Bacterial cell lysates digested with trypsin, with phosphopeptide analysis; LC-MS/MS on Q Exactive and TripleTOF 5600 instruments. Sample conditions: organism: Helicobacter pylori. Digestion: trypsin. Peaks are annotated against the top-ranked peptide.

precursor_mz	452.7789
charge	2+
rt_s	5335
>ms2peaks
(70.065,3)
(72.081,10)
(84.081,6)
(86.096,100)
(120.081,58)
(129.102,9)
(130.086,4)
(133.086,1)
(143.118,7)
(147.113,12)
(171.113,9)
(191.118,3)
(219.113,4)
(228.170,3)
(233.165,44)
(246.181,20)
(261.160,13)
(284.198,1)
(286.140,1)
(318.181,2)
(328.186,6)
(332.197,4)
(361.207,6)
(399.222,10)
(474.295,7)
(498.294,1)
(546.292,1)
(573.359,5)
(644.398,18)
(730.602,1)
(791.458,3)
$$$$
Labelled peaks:
m/z 86.096: immonium L/I
m/z 120.081: immonium F
m/z 233.165: a2
m/z 246.181: y2
m/z 644.398: y6
m/z 261.160: b2
m/z 147.113: y1
m/z 399.222: int AVLD
m/z 72.081: immonium V
m/z 171.113: int AV
m/z 129.102: y1-18
m/z 143.118: int AV-28
m/z 474.295: y4
m/z 84.081: immonium K-17
m/z 361.207: y3
m/z 328.186: int VLD
m/z 573.359: y5
m/z 332.197: b3
m/z 219.113: int FA
m/z 130.086: y1-17
m/z 791.458: y7
m/z 191.118: int FA-28
m/z 228.170: y2-18
m/z 318.181: int FAV
m/z 284.198: int AVL
Top hit: LFAVLDVK [99%]
Monoisotopic mass: 903.5430 Da
Share of listed intensity explained: 98%
Backbone bonds with an ion: 7 of 7
Measured neutral mass: 903.543 Da
Residues whose order the peaks leave open: none